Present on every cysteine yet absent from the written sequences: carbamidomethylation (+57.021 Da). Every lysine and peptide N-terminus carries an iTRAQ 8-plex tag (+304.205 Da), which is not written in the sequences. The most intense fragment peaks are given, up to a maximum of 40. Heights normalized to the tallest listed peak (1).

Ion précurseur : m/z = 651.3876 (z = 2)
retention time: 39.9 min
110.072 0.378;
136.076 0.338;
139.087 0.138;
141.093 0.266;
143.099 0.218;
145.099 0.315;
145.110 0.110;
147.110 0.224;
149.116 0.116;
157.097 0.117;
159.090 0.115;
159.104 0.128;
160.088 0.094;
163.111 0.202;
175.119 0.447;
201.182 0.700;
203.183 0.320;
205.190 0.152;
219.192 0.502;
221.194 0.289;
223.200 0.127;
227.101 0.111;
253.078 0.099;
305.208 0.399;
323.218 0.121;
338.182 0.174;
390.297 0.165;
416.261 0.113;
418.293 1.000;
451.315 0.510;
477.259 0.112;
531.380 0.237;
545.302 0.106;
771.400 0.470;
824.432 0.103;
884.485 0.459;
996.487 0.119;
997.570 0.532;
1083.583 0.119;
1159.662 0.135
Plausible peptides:
#1 ILPEELQR	0.98
PTMs: only the fixed ones
Molecular formula: C51[13C]7H100N15[15N]O17
Protein match: Alpha-actinin, sarcomeric (C7M84_009022, A0A3R7SS49)
Position in protein: 158-165
Species: Penaeus vannamei
Observed mass: 1300.761 Da
Termini: one end was not made by the enzyme
Stretches of unproven order: P3-E4, L6-Q7
Identified fragments: {"y1": 175.119, "a1": 390.297, "y3": 416.261, "b1": 418.293, "b2": 531.380, "y4": 545.302, "y6": 771.400, "y7": 884.485}

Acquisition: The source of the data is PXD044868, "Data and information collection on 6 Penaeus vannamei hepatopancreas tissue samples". Organism of origin: Penaeus vannamei. Sample conditions: material: hepatopancreas; treatment: white spot syndrome virus infection; time: 12 h post infection. Digestion protease: trypsin. Instrument used: Q Exactive HF.